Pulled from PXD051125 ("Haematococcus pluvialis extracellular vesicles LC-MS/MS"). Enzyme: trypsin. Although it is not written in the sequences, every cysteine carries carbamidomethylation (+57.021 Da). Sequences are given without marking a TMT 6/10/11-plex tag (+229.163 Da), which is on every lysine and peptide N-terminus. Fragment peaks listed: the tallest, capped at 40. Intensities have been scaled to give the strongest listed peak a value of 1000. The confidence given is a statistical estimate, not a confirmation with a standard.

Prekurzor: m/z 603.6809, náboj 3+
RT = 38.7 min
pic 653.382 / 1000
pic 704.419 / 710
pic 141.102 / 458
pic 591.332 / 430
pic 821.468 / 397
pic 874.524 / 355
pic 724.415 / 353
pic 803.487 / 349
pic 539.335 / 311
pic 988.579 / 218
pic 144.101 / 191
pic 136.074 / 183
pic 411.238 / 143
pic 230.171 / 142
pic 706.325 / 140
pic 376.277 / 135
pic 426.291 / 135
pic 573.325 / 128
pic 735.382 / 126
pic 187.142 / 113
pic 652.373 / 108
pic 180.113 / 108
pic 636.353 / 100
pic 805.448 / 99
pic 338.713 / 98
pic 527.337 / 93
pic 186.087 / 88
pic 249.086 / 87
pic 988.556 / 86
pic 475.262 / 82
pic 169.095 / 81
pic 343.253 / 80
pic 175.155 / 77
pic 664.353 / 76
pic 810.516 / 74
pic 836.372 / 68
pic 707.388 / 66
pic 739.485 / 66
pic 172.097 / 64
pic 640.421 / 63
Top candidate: LM(+15.99)TIVANPANYK
Match confidence: 0.99
Runners-up: none
Modified residues: oxidation on M2
Molecular formula: C76[13C]8H139N17[15N]2O22S
Precursor mass error: -3.5 ppm
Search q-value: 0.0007
Order taken from the database: M2-T3
Annotated peaks: Y immonium 136.074, int. PA-CO 141.102, int. PA 169.095, int. AN 186.087, intact tag 230.171, b1 343.253, y1 376.277, y5^2+ 411.238, b2-CH4SO 426.291, b3-CH4SO 527.337, y2 539.335, b3-H2O 573.325, b3 591.332, y3-NH3 636.353, b4-CH4SO 640.421, y3 653.382, b4 704.419, y4-NH3 707.388, y4 724.415, b5-CH4SO 739.485, b5 803.487, y5 821.468, b6 874.524